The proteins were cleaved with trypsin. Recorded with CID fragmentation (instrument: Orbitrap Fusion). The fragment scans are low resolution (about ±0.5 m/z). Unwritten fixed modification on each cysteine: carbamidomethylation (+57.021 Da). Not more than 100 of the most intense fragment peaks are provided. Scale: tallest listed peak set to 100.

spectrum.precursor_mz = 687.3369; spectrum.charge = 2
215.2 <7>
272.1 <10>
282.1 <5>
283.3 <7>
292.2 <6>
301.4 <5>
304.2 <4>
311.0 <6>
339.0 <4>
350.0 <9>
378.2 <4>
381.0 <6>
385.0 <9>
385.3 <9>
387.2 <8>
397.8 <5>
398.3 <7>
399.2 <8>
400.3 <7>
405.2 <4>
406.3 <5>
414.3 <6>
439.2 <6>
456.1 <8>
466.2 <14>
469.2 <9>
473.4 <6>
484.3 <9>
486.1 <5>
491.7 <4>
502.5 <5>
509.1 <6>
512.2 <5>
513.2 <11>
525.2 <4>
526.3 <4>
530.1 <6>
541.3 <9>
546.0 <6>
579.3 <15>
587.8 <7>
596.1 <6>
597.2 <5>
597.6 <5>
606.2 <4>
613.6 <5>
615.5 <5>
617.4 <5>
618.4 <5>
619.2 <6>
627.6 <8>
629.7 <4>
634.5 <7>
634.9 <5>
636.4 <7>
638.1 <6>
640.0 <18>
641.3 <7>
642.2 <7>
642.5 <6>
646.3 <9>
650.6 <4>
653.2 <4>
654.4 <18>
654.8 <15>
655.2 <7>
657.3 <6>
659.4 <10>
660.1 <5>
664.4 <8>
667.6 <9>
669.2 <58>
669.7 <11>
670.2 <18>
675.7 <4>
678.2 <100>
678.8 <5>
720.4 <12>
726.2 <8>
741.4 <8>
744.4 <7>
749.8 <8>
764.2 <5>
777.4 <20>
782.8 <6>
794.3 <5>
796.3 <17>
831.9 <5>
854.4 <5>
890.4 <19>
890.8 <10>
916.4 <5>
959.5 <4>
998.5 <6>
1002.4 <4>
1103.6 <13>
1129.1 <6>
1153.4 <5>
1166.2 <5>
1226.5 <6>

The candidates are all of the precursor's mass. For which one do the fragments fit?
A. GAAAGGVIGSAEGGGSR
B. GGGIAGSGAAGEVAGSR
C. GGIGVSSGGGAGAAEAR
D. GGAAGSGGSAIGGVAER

Option A, GAAAGGVIGSAEGGGSR.

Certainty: 0.99
Matched peaks: 385.3 b6; 466.2 b7-H2O; 484.3 b7; 636.4 b9-H2O; 654.4 b9; 678.2 prec-H2O²⁺; 720.4 y8; 741.4 b10; 777.4 y9; 890.4 y10; 998.5 b13; 1103.6 y13